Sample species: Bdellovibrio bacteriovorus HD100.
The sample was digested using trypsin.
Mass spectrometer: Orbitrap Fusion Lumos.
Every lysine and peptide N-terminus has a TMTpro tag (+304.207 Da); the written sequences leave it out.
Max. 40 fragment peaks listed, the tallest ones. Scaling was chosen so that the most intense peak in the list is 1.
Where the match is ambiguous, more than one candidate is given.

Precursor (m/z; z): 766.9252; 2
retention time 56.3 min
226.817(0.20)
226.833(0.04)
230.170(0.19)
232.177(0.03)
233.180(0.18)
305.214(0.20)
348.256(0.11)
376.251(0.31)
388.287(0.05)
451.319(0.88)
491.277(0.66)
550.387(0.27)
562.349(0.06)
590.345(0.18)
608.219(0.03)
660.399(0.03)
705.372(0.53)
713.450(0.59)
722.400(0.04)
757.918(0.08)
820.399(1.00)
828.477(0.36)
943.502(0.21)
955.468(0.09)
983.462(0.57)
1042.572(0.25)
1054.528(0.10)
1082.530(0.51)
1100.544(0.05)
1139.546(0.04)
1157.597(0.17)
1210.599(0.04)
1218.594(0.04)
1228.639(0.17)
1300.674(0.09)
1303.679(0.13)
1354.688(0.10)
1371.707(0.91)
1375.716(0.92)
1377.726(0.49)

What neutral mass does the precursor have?
It is 1531.836 Da, since (m/z − 1.00728) × 2 gives that value.

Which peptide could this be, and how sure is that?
{"ADVDDYVK": 0.99}

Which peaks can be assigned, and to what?
305.214 intact tag; 348.256 a1; 376.251 b1; 451.319 y1; 491.277 b2; 550.387 y2; 562.349 a3; 590.345 b3; 705.372 b4; 713.450 y3; 757.918 prec-H2O(2+); 820.399 b5; 828.477 y4; 943.502 y5; 955.468 a6; 983.462 b6; 1042.572 y6; 1054.528 a7; 1082.530 b7; 1157.597 y7

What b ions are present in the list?
b1, b2, b3, b4, b5, b6 and b7.

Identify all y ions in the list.
y1, y2, y3, y4, y5, y6 and y7.

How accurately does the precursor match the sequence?
The m/z should be 766.9262 in theory, so the error is -1.4 ppm.

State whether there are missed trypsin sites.
Zero.